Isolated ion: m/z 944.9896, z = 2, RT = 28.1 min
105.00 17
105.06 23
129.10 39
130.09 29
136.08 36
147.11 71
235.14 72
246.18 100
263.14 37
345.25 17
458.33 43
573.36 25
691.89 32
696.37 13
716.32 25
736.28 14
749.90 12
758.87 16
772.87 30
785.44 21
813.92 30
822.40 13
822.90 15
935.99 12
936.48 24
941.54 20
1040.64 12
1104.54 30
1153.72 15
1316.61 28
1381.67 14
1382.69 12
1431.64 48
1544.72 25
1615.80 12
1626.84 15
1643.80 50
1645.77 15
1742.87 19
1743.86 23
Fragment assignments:
m/z 147.11: y1
m/z 246.18: y2
m/z 345.25: y3
m/z 458.33: y4
m/z 573.36: y5
m/z 785.44: y7
m/z 941.54: y8
m/z 691.89: y12++
m/z 1626.84: y14
m/z 813.92: y14++
m/z 263.14: b2
m/z 736.28: b6
m/z 1104.54: b9
m/z 1316.61: b11
m/z 1431.64: b12
m/z 716.32: b12++
m/z 1544.72: b13
m/z 772.87: b13++
m/z 1643.80: b14
m/z 822.40: b14++
m/z 1742.87: b15
m/z 129.10: y1-H2O
m/z 130.09: y1-NH3
m/z 235.14: a2
m/z 1615.80: a14
m/z 935.99: prec-H2O++
m/z 936.48: prec-NH3++
m/z 136.08: Imm-Y
m/z 822.90: b14++ isotope
Likeliest peptide: YVEDNDIVRPDDLVVK
How sure: 0.99
Molecular formula: C83H133N21O29; Theoretical neutral mass: 1887.9578 Da; Intensity explained: 84%; Backbone bonds with an ion: 10 of 15; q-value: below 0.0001; Protein's organism: Cellulophaga lytica; Measured neutral mass: 1887.965 Da; Residues the ladder does not order: Y1-V2, E3-D4, N5-D6, I7-V8, P10-D11

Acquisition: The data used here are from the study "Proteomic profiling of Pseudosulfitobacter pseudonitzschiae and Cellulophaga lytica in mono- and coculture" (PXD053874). The study covers Cellulophaga lytica and Pseudosulfitobacter pseudonitzschiae. Protease: trypsin. Instrument: Orbitrap Exploris 480 (fragmentation by HCD).